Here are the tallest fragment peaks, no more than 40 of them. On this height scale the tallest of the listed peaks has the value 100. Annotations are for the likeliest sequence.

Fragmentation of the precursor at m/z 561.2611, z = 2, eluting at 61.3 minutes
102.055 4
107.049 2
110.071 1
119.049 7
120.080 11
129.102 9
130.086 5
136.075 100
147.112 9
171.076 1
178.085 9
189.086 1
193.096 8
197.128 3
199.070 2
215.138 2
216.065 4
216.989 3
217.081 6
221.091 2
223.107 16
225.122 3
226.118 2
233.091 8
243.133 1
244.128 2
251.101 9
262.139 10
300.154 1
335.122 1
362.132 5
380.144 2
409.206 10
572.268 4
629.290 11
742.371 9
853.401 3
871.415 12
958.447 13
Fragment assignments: [(102.055, "Imm-E"), (120.080, "Imm-F"), (129.102, "y1-18"), (130.086, "y1-17"), (136.075, "Imm-Y"), (147.112, "y1"), (189.086, "int SE-28"), (193.096, "int GY-28"), (199.070, "int SE-18"), (215.138, "int EL-28"), (217.081, "int SE"), (221.091, "int GY"), (223.107, "a2"), (225.122, "int EL-18"), (233.091, "b2-18"), (243.133, "int EL"), (244.128, "y2-18"), (251.101, "b2"), (262.139, "y2"), (300.154, "int ELG"), (362.132, "b3-18"), (380.144, "b3"), (409.206, "y3"), (572.268, "y4"), (629.290, "y5"), (742.371, "y6"), (853.401, "y7-18"), (871.415, "y7"), (958.447, "y8")]
Plausible peptides:
* YSELGYFDK, confident
Molecular formula: C53H72N10O17 | Error: -0.0 ppm | Matched intensity: 89% | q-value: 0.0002 | Source protein: Vitellogenin domain-containing protein (Bm14109, A0A4E9FEZ1) | Location: 599-607 | Species: Brugia malayi | Precursor neutral mass: 1120.508 Da | Order not fixed by the main ion series: none

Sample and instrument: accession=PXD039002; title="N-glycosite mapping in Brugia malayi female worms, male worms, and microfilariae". Species: Brugia malayi. Conditions of this sample: material: whole worms; time: adult female; treatment: PNGase F deglycosylation in 18O water; extract: total tryptic peptides (no enrichment). Digestion protease: trypsin. Precursors were fragmented using HCD; instrument: Q Exactive.